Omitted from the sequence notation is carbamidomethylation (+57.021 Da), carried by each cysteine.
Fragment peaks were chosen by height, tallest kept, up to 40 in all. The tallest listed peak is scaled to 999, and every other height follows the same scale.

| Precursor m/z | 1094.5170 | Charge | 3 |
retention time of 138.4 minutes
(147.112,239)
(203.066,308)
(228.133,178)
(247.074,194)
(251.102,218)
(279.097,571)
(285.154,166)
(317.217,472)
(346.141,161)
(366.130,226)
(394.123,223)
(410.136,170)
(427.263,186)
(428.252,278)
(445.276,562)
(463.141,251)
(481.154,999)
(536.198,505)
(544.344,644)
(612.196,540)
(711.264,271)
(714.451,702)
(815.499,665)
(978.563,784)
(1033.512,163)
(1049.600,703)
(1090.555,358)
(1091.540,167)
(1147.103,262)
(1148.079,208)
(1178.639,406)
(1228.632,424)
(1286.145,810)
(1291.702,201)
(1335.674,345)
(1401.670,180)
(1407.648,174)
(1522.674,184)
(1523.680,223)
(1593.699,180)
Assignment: SDYDMVDYLNELRESCLEAYTGIVQGLK, very strong
Modified residues: only the fixed ones
Explained intensity: 85%
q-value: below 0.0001
Protein match: Importin subunit beta-1 (KPNB1, Q14974)
Position in protein: 750-777
Protein's organism: Homo sapiens
Neutral mass: 3280.529 Da
Annotation: y(1) 147.112 | y(3) 317.217 | y(4) 445.276 | y(5) 544.344 | y(7) 714.451 | y(8) 815.499 | y(9) 978.563 | y(10) 1049.600 | y(11) 1178.639 | y(19)++ 1090.555 | y(20)++ 1147.103 | y(21)++ 1228.632 | y(22)++ 1286.145 | y(23)++ 1335.674 | b(2) 203.066 | b(3) 366.130 | b(4) 481.154 | b(5) 612.196 | b(6) 711.264 | y(4)-H2O 427.263 | y(4)-NH3 428.252 | b(4)-H2O 463.141 | internal LN 228.133 | internal DM 247.074 | internal DY-CO 251.102 | internal DY 279.097 | internal VQG 285.154 | internal DMV 346.141 | internal DYD 394.123 | internal YDM 410.136

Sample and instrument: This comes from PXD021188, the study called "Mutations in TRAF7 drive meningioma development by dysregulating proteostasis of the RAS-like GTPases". Organism: Homo sapiens. Recorded for this sample: material: primary meningeal cells; extract: tryptic digest, total proteome. Peptides were generated by digestion with trypsin. Mass spectrometer used: Q Exactive HF.